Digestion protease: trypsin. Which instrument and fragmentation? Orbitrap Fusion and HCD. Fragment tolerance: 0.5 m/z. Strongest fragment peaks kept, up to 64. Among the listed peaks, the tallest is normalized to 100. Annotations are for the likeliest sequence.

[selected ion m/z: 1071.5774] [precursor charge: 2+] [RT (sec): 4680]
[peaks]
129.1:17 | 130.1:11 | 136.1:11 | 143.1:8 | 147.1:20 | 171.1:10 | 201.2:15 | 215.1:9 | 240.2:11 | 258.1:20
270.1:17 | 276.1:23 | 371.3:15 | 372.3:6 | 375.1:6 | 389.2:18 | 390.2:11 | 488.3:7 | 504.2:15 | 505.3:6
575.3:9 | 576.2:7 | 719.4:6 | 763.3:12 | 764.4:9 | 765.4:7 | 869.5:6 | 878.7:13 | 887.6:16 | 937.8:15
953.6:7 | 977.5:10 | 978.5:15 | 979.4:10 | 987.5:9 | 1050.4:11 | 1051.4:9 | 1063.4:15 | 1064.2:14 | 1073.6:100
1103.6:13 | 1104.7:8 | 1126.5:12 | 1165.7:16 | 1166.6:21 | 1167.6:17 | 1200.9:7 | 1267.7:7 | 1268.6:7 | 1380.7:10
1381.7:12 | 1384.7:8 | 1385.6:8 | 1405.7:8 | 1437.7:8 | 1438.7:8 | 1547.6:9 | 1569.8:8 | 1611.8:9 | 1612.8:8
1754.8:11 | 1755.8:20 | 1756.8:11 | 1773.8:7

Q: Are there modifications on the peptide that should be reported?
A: Negative.

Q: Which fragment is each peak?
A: 147.1 -> y1 | 276.1 -> y2 | 389.2 -> y3 | 504.2 -> y4 | 575.3 -> y5 | 763.3 -> y7 | 977.5 -> y9 | 171.1 -> b2 | 270.1 -> b3 | 371.3 -> b4 | 1165.7 -> b11 | 129.1 -> y1-H2O | 258.1 -> y2-H2O | 1754.8 -> y16-NH3 | 143.1 -> a2 | 505.3 -> y4 isotope

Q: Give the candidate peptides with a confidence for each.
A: GLVTPVLRDVDTLGMADIEK
Reliability: high, 99%

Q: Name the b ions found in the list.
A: b2, b3, b4 and b11.